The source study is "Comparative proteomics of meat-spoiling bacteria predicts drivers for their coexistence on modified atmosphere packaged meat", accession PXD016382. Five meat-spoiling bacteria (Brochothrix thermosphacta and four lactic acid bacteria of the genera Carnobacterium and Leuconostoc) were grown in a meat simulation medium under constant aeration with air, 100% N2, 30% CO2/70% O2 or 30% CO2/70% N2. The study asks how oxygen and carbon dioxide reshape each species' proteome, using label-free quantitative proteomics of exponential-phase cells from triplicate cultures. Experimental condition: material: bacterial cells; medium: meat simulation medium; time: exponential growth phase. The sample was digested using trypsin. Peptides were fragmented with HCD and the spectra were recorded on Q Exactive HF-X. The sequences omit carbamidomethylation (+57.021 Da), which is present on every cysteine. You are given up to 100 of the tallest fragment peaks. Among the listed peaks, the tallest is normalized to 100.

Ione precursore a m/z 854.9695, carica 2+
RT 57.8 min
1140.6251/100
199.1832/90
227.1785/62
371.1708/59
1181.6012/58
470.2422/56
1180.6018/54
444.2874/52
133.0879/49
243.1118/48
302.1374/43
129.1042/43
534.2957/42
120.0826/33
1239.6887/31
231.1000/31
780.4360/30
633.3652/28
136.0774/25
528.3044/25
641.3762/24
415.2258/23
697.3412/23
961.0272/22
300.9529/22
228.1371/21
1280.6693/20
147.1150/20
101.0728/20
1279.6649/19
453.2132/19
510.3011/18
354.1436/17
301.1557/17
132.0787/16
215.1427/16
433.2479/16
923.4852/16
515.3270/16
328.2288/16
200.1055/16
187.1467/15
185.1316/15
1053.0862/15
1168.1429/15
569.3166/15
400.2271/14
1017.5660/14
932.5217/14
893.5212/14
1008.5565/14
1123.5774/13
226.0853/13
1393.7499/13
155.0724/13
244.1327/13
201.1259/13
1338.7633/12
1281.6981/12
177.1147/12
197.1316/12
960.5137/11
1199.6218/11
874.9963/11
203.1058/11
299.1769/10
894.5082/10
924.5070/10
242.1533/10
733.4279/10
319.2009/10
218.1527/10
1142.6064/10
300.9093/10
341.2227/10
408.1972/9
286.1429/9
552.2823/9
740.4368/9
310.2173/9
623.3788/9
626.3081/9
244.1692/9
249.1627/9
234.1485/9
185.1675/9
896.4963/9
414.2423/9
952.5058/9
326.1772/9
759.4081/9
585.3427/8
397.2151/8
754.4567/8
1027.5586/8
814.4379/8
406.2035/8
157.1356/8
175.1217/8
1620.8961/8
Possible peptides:
  NQQVVPFYFAAPISK (very strong, 99%)
Modified residues: none
Chemical formula: C82H121N19O21
Monoisotopic mass: 1707.8984 Da
Precursor mass error: +15.2 ppm
Residues whose order the peaks leave open: N1-Q2, P6-F7, P12-I13
Assignments: imm Q (101.0728); imm F (120.0826); y1-H2O (129.1042); imm Y (136.0774); y1 (147.1150); b2-NH3 (226.0853); y2 (234.1485); b2 (243.1118); b3-NH3 (354.1436); b3 (371.1708); internal PFY (408.1972); y4 (444.2874); b4-NH3 (453.2132); b4 (470.2422); y5 (515.3270); b5-NH3 (552.2823); b5 (569.3166); internal PFYFA (626.3081); internal PFYFAA (697.3412); y7 (733.4279); y8 (896.4963); b9 (1123.5774); y10 (1140.6251); y11 (1239.6887); y12 (1338.7633)
Probably co-isolated: LLTEALGDKVQLVGDDLFVTNTAK (3+), giving y2 (218.1527); b2 (227.1785); y3 (319.2009); b3 (328.2288); y4 (433.2479); y5 (534.2957); y6 (633.3652); y7 (780.4360); y8 (893.5212); y11 (1180.6018); y12 (1279.6649)